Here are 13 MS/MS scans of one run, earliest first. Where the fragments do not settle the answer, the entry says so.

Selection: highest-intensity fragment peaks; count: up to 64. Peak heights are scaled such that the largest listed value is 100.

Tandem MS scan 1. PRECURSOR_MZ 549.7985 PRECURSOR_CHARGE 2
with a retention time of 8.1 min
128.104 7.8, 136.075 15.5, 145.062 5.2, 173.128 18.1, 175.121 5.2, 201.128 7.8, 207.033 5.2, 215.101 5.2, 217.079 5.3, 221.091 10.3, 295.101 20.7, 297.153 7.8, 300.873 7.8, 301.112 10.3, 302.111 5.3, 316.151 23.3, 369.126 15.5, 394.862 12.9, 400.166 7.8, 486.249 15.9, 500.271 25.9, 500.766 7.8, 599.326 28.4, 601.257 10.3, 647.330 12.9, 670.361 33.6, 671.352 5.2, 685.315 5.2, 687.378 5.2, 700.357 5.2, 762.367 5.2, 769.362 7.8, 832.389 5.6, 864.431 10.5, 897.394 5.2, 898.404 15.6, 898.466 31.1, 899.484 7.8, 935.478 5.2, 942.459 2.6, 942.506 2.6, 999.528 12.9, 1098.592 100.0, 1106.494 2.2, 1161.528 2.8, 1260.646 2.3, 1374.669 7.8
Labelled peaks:
p	1098.592
y6	670.361
y8	898.466
y5	599.326
b5	500.271
b3	316.151
a2	173.128
y4	486.249
y9	999.528
y1	175.121
Plausible peptides:
1. VTDIALSHSR, 0.99
Molecular formula: C46H79N15O16; Explained intensity: 51%; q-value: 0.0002

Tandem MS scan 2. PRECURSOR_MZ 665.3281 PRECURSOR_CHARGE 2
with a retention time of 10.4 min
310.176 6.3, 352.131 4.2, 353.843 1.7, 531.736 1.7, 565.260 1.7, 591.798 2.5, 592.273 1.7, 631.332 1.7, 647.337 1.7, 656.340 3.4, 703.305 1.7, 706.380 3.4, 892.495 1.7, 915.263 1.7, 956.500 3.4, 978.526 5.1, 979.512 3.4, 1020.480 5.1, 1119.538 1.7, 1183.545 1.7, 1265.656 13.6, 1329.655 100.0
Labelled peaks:
p	1329.655
y2	310.176
y9	978.526
b10	1020.480
b3	352.131
y6	706.380
y11^2+	591.798
b11^2+	592.273
b11	1183.545
Plausible peptides:
1. FGM[Oxidation]SGKGPEIYK, 0.90
Molecular formula: C60H92N14O18S; Explained intensity: 77%; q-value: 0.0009

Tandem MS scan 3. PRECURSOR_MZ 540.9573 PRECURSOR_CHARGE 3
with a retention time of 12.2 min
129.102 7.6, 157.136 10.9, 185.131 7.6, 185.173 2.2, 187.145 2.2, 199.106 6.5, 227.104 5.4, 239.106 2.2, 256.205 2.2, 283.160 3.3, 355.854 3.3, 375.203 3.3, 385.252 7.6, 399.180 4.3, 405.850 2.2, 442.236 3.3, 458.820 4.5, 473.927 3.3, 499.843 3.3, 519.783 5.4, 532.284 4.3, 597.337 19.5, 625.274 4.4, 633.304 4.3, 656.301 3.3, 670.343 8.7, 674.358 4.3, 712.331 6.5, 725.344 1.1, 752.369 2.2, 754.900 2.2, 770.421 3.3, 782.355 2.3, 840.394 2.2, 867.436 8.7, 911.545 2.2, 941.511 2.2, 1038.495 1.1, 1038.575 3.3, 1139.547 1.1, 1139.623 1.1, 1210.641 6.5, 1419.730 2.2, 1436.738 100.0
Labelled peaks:
y13	1436.738
y5	597.337
a2	157.136
y12^2+	670.343
y3	385.252
b2	185.131
int(TP)	199.106
y11	1210.641
int(PE)	227.104
y9^2+	519.783
y9	1038.575
y8	941.511
y13-NH3	1419.730
y10	1139.623
Plausible peptides:
1. LAPEATPESKPDLPR, 0.99
Molecular formula: C71H117N19O24; Explained intensity: 65%; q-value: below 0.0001

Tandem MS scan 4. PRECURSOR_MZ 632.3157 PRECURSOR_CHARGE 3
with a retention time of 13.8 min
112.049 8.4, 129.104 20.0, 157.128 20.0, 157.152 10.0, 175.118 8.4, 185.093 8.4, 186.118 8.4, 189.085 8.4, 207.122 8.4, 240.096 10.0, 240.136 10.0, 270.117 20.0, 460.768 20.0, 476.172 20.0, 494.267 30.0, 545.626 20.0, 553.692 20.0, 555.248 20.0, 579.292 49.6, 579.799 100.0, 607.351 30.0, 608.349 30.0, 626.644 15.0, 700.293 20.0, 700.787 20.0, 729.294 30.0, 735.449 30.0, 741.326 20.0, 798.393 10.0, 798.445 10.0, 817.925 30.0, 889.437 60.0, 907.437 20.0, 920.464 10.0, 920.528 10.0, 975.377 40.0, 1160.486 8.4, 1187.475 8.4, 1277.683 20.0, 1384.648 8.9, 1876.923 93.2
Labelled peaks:
y4	494.267
y5	607.351
y6	735.449
y14^2+	817.925
y8^2+	460.768
y11	1277.683
p-NH3^3+	626.644
y8	920.528
b12-NH3	1384.648
y1	175.118
b10	1160.486
Plausible peptides:
1. EMNDKEIDGQKLYVGR, 0.90
Molecular formula: C80H131N23O28S; Explained intensity: 22%; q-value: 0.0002

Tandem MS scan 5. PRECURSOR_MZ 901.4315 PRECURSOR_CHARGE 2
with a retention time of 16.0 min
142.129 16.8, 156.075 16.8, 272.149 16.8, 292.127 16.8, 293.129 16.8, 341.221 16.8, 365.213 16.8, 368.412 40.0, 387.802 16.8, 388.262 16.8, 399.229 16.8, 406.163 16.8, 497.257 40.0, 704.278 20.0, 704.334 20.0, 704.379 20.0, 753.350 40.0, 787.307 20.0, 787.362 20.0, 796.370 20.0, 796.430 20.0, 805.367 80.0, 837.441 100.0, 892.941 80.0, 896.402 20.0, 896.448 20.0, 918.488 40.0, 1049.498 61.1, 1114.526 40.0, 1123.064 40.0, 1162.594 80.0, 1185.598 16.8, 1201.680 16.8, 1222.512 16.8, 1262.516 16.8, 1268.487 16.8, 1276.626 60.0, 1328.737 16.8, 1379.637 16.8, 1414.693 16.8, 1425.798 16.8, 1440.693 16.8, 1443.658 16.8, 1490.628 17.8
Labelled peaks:
y8	805.367
y11	1162.594
y10	1049.498
y12	1276.626
y4	497.257
b7	753.350
b3	292.127
Plausible peptides:
1. AYGAYNLMLGGGHHGQR, 0.90
Molecular formula: C78H116N26O22S; Explained intensity: 30%; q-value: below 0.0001

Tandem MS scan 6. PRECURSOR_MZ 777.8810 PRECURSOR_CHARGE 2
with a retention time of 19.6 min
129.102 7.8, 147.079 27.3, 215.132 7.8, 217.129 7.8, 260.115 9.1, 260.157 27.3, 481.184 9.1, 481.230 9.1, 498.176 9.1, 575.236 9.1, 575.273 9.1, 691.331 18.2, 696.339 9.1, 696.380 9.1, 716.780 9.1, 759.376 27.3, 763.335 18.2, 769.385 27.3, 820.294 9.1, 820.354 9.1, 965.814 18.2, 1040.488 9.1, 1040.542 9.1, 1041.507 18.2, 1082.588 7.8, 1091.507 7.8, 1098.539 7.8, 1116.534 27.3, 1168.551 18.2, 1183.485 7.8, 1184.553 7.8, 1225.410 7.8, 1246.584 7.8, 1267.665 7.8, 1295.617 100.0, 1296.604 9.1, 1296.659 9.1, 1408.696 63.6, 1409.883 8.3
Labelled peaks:
b12	1295.617
b13	1408.696
y1	147.079
y2	260.157
b7	759.376
b11-H2O^2+	575.273
b13-NH3^2+	696.339
y9	1040.488
Plausible peptides:
1. SKNANPFTGYSQIQ, 0.90
Molecular formula: C68H103N19O23; Explained intensity: 44%; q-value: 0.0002

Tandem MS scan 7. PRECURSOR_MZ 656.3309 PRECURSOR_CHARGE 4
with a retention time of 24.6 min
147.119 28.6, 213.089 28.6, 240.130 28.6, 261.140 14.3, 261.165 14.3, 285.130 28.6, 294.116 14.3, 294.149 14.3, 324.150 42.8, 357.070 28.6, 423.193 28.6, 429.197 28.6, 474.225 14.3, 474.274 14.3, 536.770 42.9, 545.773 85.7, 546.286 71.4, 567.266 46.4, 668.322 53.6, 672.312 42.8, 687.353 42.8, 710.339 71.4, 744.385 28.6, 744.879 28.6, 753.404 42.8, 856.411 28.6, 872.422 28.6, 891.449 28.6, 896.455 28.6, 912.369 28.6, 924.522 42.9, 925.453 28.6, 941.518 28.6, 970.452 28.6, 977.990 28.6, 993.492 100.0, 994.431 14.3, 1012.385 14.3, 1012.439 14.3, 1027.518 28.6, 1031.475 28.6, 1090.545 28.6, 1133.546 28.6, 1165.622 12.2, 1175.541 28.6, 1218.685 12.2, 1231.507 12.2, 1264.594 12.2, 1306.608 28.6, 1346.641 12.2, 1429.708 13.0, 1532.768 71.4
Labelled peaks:
y9	993.492
y10^2+	545.773
b12^2+	710.339
b13	1532.768
y6	668.322
y5	567.266
y10-H2O^2+	536.770
b6-H2O	672.312
b2-H2O	240.130
b17^2+	977.990
y10	1090.545
b11	1306.608
Plausible peptides:
1. EKNGFNPDEKFIIPPEVTADYAK, 0.90
Molecular formula: C120H180N28O38; Explained intensity: 38%; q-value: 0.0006

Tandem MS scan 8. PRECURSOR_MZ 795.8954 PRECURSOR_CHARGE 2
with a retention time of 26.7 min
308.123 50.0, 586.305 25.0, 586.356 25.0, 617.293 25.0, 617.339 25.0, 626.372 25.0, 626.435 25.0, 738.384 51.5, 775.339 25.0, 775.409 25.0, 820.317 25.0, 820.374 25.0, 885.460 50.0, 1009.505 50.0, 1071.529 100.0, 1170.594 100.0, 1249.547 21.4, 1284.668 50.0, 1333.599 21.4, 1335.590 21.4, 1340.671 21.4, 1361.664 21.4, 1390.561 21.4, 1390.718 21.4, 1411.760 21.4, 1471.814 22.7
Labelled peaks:
y9	1071.529
y10	1170.594
y6	738.384
b3	308.123
y7	885.460
b6-H2O	617.293
Plausible peptides:
1. SGYLVDAFTQYQAK, 0.90
Molecular formula: C73H107N17O23; Explained intensity: 42%; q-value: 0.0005

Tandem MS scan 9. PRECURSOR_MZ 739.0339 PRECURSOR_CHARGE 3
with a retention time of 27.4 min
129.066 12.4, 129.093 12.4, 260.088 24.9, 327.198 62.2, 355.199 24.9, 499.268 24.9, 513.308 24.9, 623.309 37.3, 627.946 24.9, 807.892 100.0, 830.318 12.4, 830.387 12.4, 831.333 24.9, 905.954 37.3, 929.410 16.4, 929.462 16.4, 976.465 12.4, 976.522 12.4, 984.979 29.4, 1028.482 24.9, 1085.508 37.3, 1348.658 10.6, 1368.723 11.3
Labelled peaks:
y16^2+	807.892
y19^3+	623.309
y18^2+	905.954
y11	1085.508
y20^2+	984.979
int(VTGP)	355.199
y10	1028.482
y20-NH3^2+	976.465
Plausible peptides:
1. FVTGPVPGIMMGVGSTGDHLDK, 0.60

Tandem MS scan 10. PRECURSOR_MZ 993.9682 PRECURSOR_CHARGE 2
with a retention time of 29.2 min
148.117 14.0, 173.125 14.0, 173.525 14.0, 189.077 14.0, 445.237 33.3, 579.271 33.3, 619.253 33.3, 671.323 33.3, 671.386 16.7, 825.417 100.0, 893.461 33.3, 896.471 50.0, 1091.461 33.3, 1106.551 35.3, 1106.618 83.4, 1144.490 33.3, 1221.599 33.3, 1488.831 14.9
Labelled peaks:
y8	825.417
y11	1106.618
y9	896.471
b5-H2O	619.253
b9	1091.461
b10-H2O	1144.490
Plausible peptides:
1. SFC[Carbamidomethyl]LEEDPIAPPGWSGPK, 0.60

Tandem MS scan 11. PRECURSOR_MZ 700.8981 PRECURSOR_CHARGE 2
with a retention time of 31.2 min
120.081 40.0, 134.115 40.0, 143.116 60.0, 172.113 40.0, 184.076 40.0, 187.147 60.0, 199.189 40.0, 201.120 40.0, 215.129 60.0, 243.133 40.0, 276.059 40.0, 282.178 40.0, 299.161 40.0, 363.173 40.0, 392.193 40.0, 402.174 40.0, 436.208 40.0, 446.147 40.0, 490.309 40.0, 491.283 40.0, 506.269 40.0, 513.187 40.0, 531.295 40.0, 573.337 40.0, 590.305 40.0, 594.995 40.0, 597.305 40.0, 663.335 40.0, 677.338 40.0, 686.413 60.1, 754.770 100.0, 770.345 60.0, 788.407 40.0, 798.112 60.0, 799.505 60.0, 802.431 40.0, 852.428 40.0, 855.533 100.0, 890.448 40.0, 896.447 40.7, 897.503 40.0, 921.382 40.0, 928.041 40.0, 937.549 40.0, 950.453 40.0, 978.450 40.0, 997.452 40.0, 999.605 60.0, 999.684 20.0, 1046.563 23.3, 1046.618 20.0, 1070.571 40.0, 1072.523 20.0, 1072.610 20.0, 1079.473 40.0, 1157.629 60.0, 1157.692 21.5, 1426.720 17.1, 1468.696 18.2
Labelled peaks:
y8	686.413
y9	799.505
y11	999.605
b4	402.174
y7	573.337
y13	1157.692
Plausible peptides:
1. GWGTSIIIGVAAAGK, 0.90
Molecular formula: C64H105N17O18; Explained intensity: 11%; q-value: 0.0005

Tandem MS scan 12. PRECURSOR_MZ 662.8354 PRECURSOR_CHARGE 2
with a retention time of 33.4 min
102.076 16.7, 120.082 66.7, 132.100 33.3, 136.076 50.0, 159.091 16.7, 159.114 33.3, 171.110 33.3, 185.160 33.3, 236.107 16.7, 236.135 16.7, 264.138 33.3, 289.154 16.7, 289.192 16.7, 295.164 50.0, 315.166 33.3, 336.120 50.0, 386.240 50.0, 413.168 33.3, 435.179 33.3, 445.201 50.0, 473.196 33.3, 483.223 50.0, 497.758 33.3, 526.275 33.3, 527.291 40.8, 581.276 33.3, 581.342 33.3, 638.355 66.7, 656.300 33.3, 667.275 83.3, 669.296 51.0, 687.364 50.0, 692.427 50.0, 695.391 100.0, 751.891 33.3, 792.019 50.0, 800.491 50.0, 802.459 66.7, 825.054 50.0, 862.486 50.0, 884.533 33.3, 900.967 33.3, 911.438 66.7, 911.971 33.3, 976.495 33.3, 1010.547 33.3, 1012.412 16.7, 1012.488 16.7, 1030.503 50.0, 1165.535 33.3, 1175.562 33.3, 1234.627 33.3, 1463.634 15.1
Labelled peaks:
b6-H2O	638.355
y8	911.438
y6	669.296
Y immonium	136.076
y2	295.164
b10	1030.503
y1	132.100
b3	315.166
b11-H2O	1175.562
b10-H2O	1012.488
Plausible peptides:
1. SLNVLEETSGYL, 0.90
Molecular formula: C58H93N13O22; Explained intensity: 21%; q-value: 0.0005

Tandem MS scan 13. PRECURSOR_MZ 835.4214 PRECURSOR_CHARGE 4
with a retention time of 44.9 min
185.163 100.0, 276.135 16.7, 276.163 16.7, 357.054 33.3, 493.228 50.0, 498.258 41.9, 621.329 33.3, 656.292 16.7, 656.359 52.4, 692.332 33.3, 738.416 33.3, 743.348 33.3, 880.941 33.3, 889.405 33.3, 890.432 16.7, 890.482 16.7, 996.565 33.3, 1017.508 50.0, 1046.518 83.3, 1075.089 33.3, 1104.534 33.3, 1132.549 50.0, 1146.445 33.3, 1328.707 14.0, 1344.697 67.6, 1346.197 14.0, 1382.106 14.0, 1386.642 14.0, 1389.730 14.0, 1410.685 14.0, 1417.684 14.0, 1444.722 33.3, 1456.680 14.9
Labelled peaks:
a2	185.163
y19^2+	1046.518
b12	1344.697
b6	656.359
int(YTLD)	493.228
y10	1132.549
b7-NH3	738.416
y16^2+	880.941
y7	889.405
Plausible peptides:
1. LVTDNLVYTLDPFSGEMVLVGSVFDSDHIR, 0.60

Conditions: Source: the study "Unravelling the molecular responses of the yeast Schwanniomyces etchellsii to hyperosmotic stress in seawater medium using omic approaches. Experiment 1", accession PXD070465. Schwanniomyces etchellsii was grown in freshwater-based (YPD) or seawater-based (SW-YPD) medium and sampled at different growth stages. Proteomes were compared to find molecular features behind its halotolerance. Recorded for this sample: organism: Schwanniomyces etchellsii; strain: CECT 11406; material: yeast cells. Digestion protease: trypsin. Note that the instrument was TripleTOF 6600+.